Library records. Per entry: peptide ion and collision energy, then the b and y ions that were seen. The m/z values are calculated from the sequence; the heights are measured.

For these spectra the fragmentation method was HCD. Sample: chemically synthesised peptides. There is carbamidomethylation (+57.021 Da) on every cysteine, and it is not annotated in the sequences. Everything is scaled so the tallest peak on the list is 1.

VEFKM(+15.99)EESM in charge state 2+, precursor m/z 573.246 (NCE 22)
[150.058,0.320] y1
[229.118,0.730] b2
[237.090,0.570] y2
[366.133,0.020] y3
[376.187,0.060] b3
[455.205,0.110] b7++
[459.191,0.130] y7++
[495.176,0.010] y4
[498.721,0.290] b8++
[504.282,0.020] b4
[523.712,0.090] y8++
[642.211,0.030] y5
[651.317,0.020] b5
[770.306,0.170] y6
[780.360,0.080] b6
[909.402,0.530] b7
[917.374,1.000] y7
[996.434,0.300] b8
[1046.417,0.170] y8

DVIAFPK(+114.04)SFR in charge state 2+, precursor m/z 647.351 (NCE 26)
[175.119,0.010] y1
[215.103,0.350] b2
[322.187,0.010] y2
[328.187,0.440] b3
[374.709,0.200] y5++
[399.224,0.510] b4
[409.219,0.040] y3
[448.243,0.240] y6++
[483.761,0.090] y7++
[540.303,0.340] y8++
[546.292,0.120] b5
[589.838,0.010] y9++
[651.357,0.030] y4
[748.410,1.000] y5
[895.478,0.490] y6
[966.516,0.530] y7
[1079.600,0.120] y8

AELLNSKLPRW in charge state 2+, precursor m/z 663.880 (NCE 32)
[201.087,0.590] b2
[205.097,0.110] y1
[314.171,0.600] b3
[361.198,0.030] y2
[450.756,0.140] y7++
[458.251,0.460] y3
[507.298,0.250] y8++
[561.835,0.060] b10++
[563.840,0.330] y9++
[571.335,0.420] y4
[699.430,0.220] y5
[786.462,0.440] y6
[869.509,0.080] b8
[900.505,1.000] y7
[1013.589,0.440] y8
[1126.673,0.190] y9

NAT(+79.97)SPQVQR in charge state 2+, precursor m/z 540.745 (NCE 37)
[175.119,0.140] y1
[186.087,0.160] b2
[303.178,0.140] y2
[314.182,0.390] y5++
[357.698,0.020] y6++
[367.101,0.060] b3
[402.246,0.150] y3
[530.305,0.180] y4
[627.357,1.000] y5
[714.389,0.570] y6

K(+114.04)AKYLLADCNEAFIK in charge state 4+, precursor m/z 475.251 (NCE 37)
[147.113,1.000] y1
[204.136,0.080] y3++
[260.197,0.630] y2
[314.182,0.160] b2
[359.716,0.100] b5++
[407.265,0.480] y3
[416.258,0.140] b6++
[442.277,0.130] b3
[451.777,0.070] b7++
[478.302,0.590] y4
[509.290,0.130] b8++
[605.341,0.250] b4
[607.345,0.200] y5
[718.425,0.660] b5
[721.388,0.120] y6
[831.509,0.300] b6
[902.546,0.130] b7
[1017.573,0.150] b8

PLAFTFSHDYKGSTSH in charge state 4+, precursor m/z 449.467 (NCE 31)
[156.077,1.000] y1
[211.144,0.240] b2
[243.109,0.150] y2
[282.181,0.190] b3
[308.656,0.070] y6++
[344.156,0.090] y3
[344.490,0.040] y9+++
[373.500,0.030] y10+++
[390.188,0.190] y7++
[422.523,0.020] y11+++
[429.250,0.060] b4
[431.188,0.070] y4
[447.701,0.060] y8++
[456.206,0.020] y12+++
[488.210,0.400] y5
[505.228,0.070] y13+++
[508.745,0.120] b9++
[516.231,0.220] y9++
[528.907,0.030] y14+++
[530.297,0.060] b5
[559.747,0.310] y10++
[616.305,0.080] y6
[633.281,0.240] y11++
[683.805,0.390] y12++
[757.339,0.160] y13++
[779.368,0.080] y7
[792.857,0.090] y14++
[894.395,0.120] y8
[1031.454,0.040] y9
[1118.486,0.030] y10

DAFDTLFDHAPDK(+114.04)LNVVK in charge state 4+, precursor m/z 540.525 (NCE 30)
[147.113,0.260] y1
[173.128,0.060] y3++
[187.071,0.550] b2
[246.181,0.180] y2
[334.140,0.050] b3
[345.250,0.060] y3
[407.761,0.050] y6++
[449.167,0.030] b4
[459.293,0.180] y4
[513.801,0.170] y8++
[537.295,0.100] y13+++
[549.319,0.040] y9++
[550.214,0.050] b5
[570.977,0.060] y14+++
[572.377,0.120] y5
[609.320,0.070] y15+++
[617.849,0.160] y10++
[675.362,0.250] y11++
[748.896,1.000] y12++
[805.438,0.550] y13++
[855.962,0.540] y14++
[913.476,0.350] y15++
[1026.594,0.360] y8
[1097.631,0.100] y9

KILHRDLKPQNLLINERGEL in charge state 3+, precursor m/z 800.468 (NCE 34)
[132.102,0.048] y1
[242.186,0.108] b2
[355.270,0.060] b3
[382.232,0.108] b6++
[438.774,0.072] b7++
[474.267,0.229] y4
[492.329,0.084] b4
[502.822,0.313] b8++
[551.348,0.181] b9++
[603.310,0.096] y5
[615.378,0.145] b10++
[648.430,0.096] b5
[672.399,0.181] b11++
[698.383,0.205] y12++
[717.353,0.662] y6
[728.941,0.217] b12++
[762.431,0.036] y13++
[763.457,0.747] b6
[785.483,0.145] b13++
[818.973,0.036] y14++
[830.437,1.000] y7
[842.025,0.060] b14++
[876.541,0.277] b7
[943.521,0.855] y8
[954.537,0.048] y16++
[1004.636,0.662] b8
[1023.066,0.145] y17++
[1056.605,0.289] y9
[1079.608,0.205] y18++
[1136.150,0.084] y19++
[1170.648,0.361] y10
[1298.706,0.072] y11
[1395.759,0.133] y12

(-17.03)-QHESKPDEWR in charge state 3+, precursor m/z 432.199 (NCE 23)
[175.119,0.150] y1
[249.098,1.000] b2
[297.138,0.190] b5++
[345.664,0.060] b6++
[351.664,0.950] y5++
[361.198,0.270] y2
[378.141,0.430] b3
[403.177,0.200] b7++
[415.711,0.150] y6++
[459.227,0.510] y7++
[465.173,0.220] b4
[467.699,0.110] b8++
[490.241,0.260] y3
[523.749,0.970] y8++
[593.268,0.190] b5
[605.268,0.270] y4
[702.321,0.780] y5